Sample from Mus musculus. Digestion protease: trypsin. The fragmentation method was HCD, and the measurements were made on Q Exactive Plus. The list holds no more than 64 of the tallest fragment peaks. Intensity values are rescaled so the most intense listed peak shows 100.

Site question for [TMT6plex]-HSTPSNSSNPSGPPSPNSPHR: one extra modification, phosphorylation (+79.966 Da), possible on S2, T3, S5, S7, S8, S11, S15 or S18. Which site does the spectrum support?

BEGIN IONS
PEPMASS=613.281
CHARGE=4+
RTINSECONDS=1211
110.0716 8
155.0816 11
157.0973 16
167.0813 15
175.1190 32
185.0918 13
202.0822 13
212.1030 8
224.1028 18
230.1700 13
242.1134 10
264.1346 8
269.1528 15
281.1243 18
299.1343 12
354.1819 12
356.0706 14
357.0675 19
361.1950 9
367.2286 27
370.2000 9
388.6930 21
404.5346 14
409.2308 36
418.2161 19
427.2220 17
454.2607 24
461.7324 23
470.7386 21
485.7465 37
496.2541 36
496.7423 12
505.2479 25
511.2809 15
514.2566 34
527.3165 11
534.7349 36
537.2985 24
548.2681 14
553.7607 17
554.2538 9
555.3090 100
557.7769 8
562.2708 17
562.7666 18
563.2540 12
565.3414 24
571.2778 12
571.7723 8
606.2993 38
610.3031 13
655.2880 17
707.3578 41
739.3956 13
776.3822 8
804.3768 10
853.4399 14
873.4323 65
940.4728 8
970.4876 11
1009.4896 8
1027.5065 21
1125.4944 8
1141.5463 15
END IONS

The peptide is [TMT6plex]-HSTPSNSSNPSGPPS[Phospho]PNSPHR; the site is S15. Take y6^2 at 354.1819, y5 at 610.3031 and y6 at 707.3578: this evidence fits S15 and not S18. y9^2 at 534.7349, y10^2 at 563.2540 and y10 at 1125.4944 can be matched with the modification on S15, but not with it on S11. It is S15, and not S8, that fits y9^2 at 534.7349, y12^2 at 655.2880 and b9 at 1141.5463.

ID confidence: 99%
Peak identities:
b3 555.3090
y8-H3PO4 873.4323
y6 707.3578
y12-H3PO4^2 606.2993
y9-H3PO4^2 485.7465
y3 409.2308
y9^2 534.7349
b8^2 514.2566
y1 175.1190
b1 367.2286
b8-H2O^2 505.2479
b3-H2O 537.2985
b2 454.2607
b7-H2O^2 461.7324
b8 1027.5065
y7-H3PO4^2 388.6930
b7^2 470.7386
b6-H2O^2 418.2161
b9-NH3^2 562.7666
internal PSG-H2O 224.1028
internal PSN-H2O 281.1243
b6^2 427.2220
b9-H2O^2 562.2708
y12^2 655.2880
internal PS-CO 157.0973
internal PS-H2O 167.0813
b3-H2O^2 269.1528
b9 1141.5463
b6 853.4399
b5 739.3956
cleaved tag 230.1700
internal PS 185.0918
internal SN 202.0822
y5 610.3031
y10^2 563.2540
internal PSN 299.1343
b9^2 571.2778
y6^2 354.1819
a3 527.3165
internal GP 155.0816
y9-H3PO4 970.4876
internal PSG 242.1134
b5-H2O^2 361.1950
b5^2 370.2000
H immonium 110.0716
y7-H3PO4 776.3822
y11-H3PO4^2 557.7769
b7 940.4728
b8-H2O 1009.4896
internal NP 212.1030
y10 1125.4944